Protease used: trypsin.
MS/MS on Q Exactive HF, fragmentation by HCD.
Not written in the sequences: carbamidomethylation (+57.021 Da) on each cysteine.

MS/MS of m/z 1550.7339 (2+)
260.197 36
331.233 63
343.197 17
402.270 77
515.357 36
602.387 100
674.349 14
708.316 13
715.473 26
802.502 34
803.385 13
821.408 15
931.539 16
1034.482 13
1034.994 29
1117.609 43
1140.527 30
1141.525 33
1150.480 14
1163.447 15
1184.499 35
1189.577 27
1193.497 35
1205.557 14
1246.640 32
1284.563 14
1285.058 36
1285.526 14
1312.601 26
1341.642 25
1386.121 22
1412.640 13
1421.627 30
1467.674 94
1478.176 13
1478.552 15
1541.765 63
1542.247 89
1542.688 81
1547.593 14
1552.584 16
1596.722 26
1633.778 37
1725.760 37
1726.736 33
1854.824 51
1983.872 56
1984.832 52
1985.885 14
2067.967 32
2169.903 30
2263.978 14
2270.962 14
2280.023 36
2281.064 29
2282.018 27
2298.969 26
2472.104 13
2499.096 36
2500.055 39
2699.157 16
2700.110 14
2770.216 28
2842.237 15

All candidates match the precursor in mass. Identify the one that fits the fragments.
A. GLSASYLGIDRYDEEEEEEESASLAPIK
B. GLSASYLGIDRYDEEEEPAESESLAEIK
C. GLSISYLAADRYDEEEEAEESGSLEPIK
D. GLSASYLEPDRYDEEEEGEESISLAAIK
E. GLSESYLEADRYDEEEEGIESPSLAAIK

Option D, GLSASYLEPDRYDEEEEGEESISLAAIK. Ion types: b and y; matched: 1 for A, 1 for B, 2 for C, 28 for D and 8 for E.

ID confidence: 99%
Assignments: y2 at 260.197; y3 at 331.233; y4 at 402.270; y5 at 515.357; y6 at 602.387; y7 at 715.473; y8 at 802.502; y9 at 931.539; y11 at 1117.609; y12 at 1246.640; y15 at 1633.778; y18 at 2067.967; y18^2 at 1034.482; y20 at 2280.023; y20^2 at 1140.527; b8 at 821.408; b11 at 1189.577; b13 at 1467.674; b14 at 1596.722; b15 at 1725.760; b16 at 1854.824; b17 at 1983.872; b19 at 2169.903; b20 at 2298.969; b21^2 at 1193.497; b22 at 2499.096; b24 at 2699.157; b25 at 2770.216; b7-H2O at 674.349; b8-H2O at 803.385; b21-H2O^2 at 1184.499; b23-H2O^2 at 1284.563; b23-NH3^2 at 1285.058; b26-NH3^2 at 1412.640; a20 at 2270.962; int(SLAA) at 343.197